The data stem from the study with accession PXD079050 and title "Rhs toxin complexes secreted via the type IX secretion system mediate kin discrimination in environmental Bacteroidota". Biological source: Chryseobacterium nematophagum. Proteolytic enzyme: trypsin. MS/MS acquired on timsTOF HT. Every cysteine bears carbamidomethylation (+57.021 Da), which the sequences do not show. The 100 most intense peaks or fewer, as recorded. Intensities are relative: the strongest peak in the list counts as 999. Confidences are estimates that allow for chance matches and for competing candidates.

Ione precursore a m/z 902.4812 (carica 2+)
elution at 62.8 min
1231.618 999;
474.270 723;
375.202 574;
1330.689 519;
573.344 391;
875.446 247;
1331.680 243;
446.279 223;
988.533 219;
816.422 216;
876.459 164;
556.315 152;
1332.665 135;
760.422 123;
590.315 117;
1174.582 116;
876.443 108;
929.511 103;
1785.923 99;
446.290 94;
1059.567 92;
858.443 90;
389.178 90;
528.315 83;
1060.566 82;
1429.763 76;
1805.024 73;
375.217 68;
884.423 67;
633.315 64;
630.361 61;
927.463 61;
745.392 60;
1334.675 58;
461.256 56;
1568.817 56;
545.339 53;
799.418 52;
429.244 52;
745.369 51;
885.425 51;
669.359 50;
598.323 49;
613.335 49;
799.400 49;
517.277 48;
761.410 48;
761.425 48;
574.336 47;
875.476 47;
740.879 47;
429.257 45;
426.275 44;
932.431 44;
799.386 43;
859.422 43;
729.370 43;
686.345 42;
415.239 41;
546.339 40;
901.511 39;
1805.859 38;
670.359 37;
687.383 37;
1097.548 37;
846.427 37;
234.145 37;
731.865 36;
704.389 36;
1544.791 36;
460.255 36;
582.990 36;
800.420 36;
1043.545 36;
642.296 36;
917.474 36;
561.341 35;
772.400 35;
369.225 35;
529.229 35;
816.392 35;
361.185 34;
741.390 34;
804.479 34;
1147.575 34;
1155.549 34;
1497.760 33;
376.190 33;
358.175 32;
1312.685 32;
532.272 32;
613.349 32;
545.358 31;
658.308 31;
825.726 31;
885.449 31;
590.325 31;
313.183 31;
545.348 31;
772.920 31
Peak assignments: 234.145 is y2 +SK, 590.315 is y5 +Q(deam)NI, 760.422 is y7 +GL, 875.446 is y8 +D, 988.533 is y9 +I, 1059.567 is y10 +A, 1174.582 is y11 +D, 1231.618 is y12 +G, 1330.689 is y13 +V, 1429.763 is y14 +V, 772.400 is y15²⁺ +N, 375.202 is b3 +LFN, 474.270 is b4 +V, 573.344 is b5 +V, 630.361 is b6 +G, 745.392 is b7 +D, 816.422 is b8 +A, 929.511 is b9 +I, 1312.685 is y13-H2O, 358.175 is b3-NH3, 556.315 is b5-NH3, 613.335 is b6-NH3, 799.400 is b8-NH3, 446.279 is a4, 545.348 is a5, 901.511 is a9, 361.185 is int. FNV, 460.255 is int. FNVV, 761.425 is y7 13C, 876.443 is y8 13C, 1060.566 is y10 13C
Peptide candidates: {"LFNVVGDAIDGLQ(deam)NISK": 0.95}
Modifications: deamidation on Q13
Calculated mass: 1802.9414 Da
Explained intensity: 61%
Cleavages seen: 11 of 16
Protein's organism: Chryseobacterium nematophagum
Observed mass: 1802.948 Da
Order not shown by the fragments: L1-F2, G11-L12, Q13-I15, S16-K17